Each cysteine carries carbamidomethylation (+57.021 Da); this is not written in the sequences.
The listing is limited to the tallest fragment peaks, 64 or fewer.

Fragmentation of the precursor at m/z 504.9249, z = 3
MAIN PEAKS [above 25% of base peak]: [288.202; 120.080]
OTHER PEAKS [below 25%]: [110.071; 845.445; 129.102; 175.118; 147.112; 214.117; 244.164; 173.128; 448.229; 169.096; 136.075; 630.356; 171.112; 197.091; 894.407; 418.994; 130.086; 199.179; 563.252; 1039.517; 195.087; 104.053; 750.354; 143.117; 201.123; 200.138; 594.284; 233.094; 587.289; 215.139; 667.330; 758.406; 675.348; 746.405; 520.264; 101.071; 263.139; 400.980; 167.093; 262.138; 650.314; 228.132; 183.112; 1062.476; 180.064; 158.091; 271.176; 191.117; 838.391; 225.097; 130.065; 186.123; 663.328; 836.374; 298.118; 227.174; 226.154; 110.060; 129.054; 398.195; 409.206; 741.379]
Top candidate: VNLM(+15.99)GHSQGGIDIR
Conf.: confident, 99%
Calculated monoisotopic mass: 1511.7515 Da
Precursor error: +0.9 ppm
Intensity explained: 52%
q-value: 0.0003
Precursor neutral mass: 1511.753 Da
Peak identities: 101.071 -> Q immonium, 104.053 -> M immonium, 110.071 -> H immonium, 143.117 -> int GI-CO, 158.091 -> y_1-NH3+, 167.093 -> int GH-CO, 171.112 -> int GI, 175.118 -> y_1+, 186.123 -> a_2+, 195.087 -> int GH, 197.091 -> b_2-NH3+, 200.138 -> int NL-CO, 214.117 -> b_2+, 225.097 -> int HS, 228.132 -> int NL, 271.176 -> y_2-NH3+, 288.202 -> y_2+, 520.264 -> y_10++, 630.356 -> y_6+, 650.314 -> b_6-H2O+, 741.379 -> y_7-NH3+, 758.406 -> y_7+, 845.445 -> y_8+, 1039.517 -> y_10+

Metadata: Protein cleavage by trypsin. Recorded on Q Exactive. Processing: isotope clusters collapsed and converted to charge 1; other peaks left as measured.